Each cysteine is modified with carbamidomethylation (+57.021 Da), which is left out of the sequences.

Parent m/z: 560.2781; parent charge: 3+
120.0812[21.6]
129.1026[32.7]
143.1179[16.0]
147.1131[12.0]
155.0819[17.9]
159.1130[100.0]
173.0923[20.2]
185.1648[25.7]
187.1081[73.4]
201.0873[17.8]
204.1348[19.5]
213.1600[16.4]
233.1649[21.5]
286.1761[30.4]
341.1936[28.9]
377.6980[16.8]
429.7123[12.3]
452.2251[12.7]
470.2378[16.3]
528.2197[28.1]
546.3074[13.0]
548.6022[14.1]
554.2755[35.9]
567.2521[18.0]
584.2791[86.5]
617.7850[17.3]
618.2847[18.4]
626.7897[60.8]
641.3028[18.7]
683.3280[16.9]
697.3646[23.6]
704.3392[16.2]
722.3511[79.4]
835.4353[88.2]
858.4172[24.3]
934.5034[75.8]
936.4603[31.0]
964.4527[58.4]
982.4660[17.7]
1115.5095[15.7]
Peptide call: EALLHTD[Dehydrated]GYINEHGK [tentative, 60%]; else EALLHT[Dehydrated]DGYINEHGK [doubtful, 25%]
Protein: 5'-3' exoribonuclease 1 (XRN1, P22147)
Annotation (top candidate): 129.1026 [y(1)-H2O], 147.1131 [y(1)], 173.0923 [a(2)], 187.1081 [y(2)-NH3], 201.0873 [b(2)], 204.1348 [y(2)], 286.1761 [a(3)], 341.1936 [y(3)], 452.2251 [y(4)-H2O], 470.2378 [y(4)], 546.3074 [b(5)-H2O], 554.2755 [precursor-H2O^3], 567.2521 [y(5)-NH3], 584.2791 [y(5)], 617.7850 [y(11)-H2O^2], 618.2847 [y(11)-H2O^2 13C], 626.7897 [y(11)^2], 683.3280 [y(12)^2], 697.3646 [y(6)], 964.4527 [b(9)-H2O], 982.4660 [b(9)], 1115.5095 [y(10)]

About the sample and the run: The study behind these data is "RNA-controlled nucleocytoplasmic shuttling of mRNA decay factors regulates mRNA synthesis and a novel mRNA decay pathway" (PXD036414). The sample analysed here came from Saccharomyces cerevisiae. Sample details: treatment: anti-FLAG pull-down (bait Xrn1-FLAG); extract: SDS-PAGE in-gel tryptic digest. The digest was prepared with trypsin. Instrument and fragmentation method: Q Exactive, HCD.